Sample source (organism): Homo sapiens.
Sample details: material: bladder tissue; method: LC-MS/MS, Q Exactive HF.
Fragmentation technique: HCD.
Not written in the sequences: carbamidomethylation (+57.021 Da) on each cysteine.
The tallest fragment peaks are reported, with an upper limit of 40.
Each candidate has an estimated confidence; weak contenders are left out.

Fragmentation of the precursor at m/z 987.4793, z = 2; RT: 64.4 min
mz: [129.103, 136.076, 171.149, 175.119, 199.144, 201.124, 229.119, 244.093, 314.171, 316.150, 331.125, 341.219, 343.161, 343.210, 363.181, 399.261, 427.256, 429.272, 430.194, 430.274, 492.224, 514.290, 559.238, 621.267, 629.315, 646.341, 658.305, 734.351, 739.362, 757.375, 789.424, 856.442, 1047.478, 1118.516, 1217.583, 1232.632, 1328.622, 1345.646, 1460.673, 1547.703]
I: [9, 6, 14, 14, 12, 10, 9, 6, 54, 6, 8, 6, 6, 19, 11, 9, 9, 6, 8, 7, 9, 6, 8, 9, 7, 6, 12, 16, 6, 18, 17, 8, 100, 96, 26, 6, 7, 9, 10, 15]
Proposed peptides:
- VVDLSDQVAPTDIEEGMR (firm)
PTMs: none | Share of listed intensity explained: 84% | Organism: Homo sapiens | Residues whose order the peaks leave open: P10-D12, G16-M17
Peak annotations:
171.149  a2
175.119  y1
199.144  b2
201.124  int(LS)
229.119  int(DL)
244.093  int(DQ)
314.171  b3
316.150  int(DLS)
331.125  int(SDQ)
343.161  int(DQV)
363.181  y3
399.261  a4
427.256  b4
430.194  int(SDQV)
492.224  y4
514.290  b5
621.267  y5
629.315  b6
734.351  y6
739.362  b7-18
757.375  b7
856.442  b8
1047.478  y9
1118.516  y10
1217.583  y11
1328.622  y12-17
1345.646  y12
1460.673  y13
1547.703  y14